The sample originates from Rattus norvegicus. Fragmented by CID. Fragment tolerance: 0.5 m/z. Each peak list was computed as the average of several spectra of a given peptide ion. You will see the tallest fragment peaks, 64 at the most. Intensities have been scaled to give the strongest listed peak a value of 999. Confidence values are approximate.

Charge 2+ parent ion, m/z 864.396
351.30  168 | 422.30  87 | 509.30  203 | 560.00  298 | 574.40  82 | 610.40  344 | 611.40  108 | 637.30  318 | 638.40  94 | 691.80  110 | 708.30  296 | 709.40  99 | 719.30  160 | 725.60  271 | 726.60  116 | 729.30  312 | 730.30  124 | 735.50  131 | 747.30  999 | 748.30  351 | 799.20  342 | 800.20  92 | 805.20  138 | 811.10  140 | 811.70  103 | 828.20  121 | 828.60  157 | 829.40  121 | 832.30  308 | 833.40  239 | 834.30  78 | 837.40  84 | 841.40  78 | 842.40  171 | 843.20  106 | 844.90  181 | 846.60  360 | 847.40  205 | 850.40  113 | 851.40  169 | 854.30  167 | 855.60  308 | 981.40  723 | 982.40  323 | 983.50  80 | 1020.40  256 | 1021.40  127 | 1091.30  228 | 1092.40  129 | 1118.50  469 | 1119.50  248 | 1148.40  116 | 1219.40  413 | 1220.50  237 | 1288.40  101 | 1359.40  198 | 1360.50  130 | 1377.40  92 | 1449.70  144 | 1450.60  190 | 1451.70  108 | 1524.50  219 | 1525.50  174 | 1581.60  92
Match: Q(pyro)FSYTHIC(cam)AGASAFGK 0.99
Intensity explained: 65%
Backbone bonds with an ion: 11 of 15
Protein match: Electron transfer flavoprotein subunit alpha, mitochondrial (Etfa, P13803)
Residues whose order the peaks leave open: Q1-F2, Y4-T5, I7-C8, A11-S12
Fragment ions:
y3: 351.30
y4: 422.30
y5 or b4: 509.30
y11^2: 560.00
y7: 637.30
y7 13C: 638.40
y13^2: 691.80
y8: 708.30
y8 13C: 709.40
a6: 719.30
b6-18: 729.30
y14^2: 735.50
b6: 747.30
b6 13C: 748.30
a7: 832.30
b7-18: 842.40
y9-18: 850.40
y9-17: 851.40
precursor-18^2: 855.60
y10: 981.40
y10 13C: 982.40
b8: 1020.40
b8 13C: 1021.40
b9: 1091.30
b9 13C: 1092.40
y11: 1118.50
y11 13C: 1119.50
b10: 1148.40
y12 or b11: 1219.40
b12-18: 1288.40
b13-18: 1359.40
b13: 1377.40
b14: 1524.50
b14 13C: 1525.50
b15: 1581.60